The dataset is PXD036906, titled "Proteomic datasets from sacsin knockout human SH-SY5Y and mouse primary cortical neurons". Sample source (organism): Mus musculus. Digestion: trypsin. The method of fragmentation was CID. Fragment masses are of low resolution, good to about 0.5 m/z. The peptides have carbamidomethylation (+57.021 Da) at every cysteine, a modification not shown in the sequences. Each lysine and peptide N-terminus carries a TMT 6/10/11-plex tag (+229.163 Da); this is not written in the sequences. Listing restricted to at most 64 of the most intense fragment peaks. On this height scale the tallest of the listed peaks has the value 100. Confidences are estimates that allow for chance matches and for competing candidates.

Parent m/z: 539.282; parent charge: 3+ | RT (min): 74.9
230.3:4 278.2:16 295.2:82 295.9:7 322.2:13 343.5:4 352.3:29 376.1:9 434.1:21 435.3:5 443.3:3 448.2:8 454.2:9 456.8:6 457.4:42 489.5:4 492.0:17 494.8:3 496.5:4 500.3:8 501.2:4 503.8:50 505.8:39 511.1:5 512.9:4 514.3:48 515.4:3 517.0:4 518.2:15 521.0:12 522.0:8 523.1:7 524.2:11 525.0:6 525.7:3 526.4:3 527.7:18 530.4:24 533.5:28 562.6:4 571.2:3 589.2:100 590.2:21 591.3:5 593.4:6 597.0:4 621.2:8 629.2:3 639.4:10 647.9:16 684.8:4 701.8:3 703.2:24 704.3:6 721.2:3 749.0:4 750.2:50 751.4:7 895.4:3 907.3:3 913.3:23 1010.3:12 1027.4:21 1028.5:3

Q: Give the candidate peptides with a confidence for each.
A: YLDEYNPGIFR, very high

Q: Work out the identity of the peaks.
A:
m/z 295.2: y5++
m/z 322.2: y2
m/z 352.3: y6++
m/z 434.1: y7++
m/z 448.2: b5-H2O++
m/z 457.4: b5++
m/z 492.0: y4
m/z 514.3: b6++
m/z 533.5: p-H2O+++
m/z 562.6: b7++
m/z 589.2: y5
m/z 590.2: y5 M+1
m/z 621.2: b3
m/z 647.9: b9++
m/z 703.2: y6
m/z 704.3: y6 M+1
m/z 721.2: b10++
m/z 750.2: b4
m/z 913.3: b5
m/z 1010.3: b6-NH3
m/z 1027.4: b6
m/z 1028.5: b6 M+1

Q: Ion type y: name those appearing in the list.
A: y2, y4, y5, y6 and y7.

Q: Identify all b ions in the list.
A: b3, b4, b5, b6, b7, b9 and b10.

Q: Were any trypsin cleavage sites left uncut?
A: It has none.

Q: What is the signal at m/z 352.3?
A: The peak at m/z 352.3 is y6++: the last 6 residues (NPGIFR), charge 2+.